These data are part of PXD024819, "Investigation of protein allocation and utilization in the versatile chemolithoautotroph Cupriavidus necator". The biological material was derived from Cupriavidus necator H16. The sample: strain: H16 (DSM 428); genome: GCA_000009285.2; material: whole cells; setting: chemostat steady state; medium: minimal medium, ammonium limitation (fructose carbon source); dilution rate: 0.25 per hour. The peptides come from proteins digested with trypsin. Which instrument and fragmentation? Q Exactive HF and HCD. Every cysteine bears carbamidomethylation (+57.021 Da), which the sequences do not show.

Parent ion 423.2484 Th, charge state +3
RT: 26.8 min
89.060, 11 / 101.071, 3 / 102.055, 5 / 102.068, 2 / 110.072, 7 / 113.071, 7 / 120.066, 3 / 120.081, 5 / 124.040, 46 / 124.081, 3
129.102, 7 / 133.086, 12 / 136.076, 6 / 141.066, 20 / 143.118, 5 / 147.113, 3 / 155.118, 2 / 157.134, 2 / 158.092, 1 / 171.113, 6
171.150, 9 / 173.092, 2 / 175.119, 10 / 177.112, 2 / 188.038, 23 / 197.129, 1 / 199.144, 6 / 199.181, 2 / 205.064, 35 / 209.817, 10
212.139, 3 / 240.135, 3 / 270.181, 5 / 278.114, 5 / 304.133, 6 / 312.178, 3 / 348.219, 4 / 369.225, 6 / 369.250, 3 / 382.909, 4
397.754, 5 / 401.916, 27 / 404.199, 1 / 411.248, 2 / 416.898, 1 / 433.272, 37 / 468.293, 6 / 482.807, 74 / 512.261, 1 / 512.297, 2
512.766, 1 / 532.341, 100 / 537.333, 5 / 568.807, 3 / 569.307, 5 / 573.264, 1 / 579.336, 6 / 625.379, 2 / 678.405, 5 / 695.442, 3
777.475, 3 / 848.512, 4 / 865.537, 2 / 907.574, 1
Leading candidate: GM[+15.9949]VVAVVARPPR
ID confidence: confident, 99%
Runners-up: none close
Modifications: oxidation on M2 | Chemical formula: C55H98N18O14S | Monoisotopic mass: 1266.7231 Da | Intensity explained: 64% | Cleavages seen: 7 of 11 | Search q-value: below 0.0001 | From protein: Aerobic-type carbon monoxide dehydrogenase homolog, large subunit (coxL2, Q0KDS2) | Position in protein: 242-253 | Precursor neutral mass: 1266.723 Da
Assigned peaks: 532.341 is y10^2 | 482.807 is y9^2 | 433.272 is y8^2 | 205.064 is b2 | 401.916 is p-CH4SO^3 | 141.066 is b2-CH4SO | 175.119 is y1 | 171.150 is internal VV-CO | 369.225 is y3 | 199.144 is internal VV | 579.336 is y5-NH3 | 304.133 is b3 | 171.113 is internal VA | 270.181 is internal VVA | 397.754 is y7^2 | 143.118 is internal VA-CO | 678.405 is y6-NH3 | 848.512 is y8-NH3 | 348.219 is y6^2 | 240.135 is b3-CH4SO | 369.250 is internal VVAV | 777.475 is y7-NH3 | 865.537 is y8 | 158.092 is y1-NH3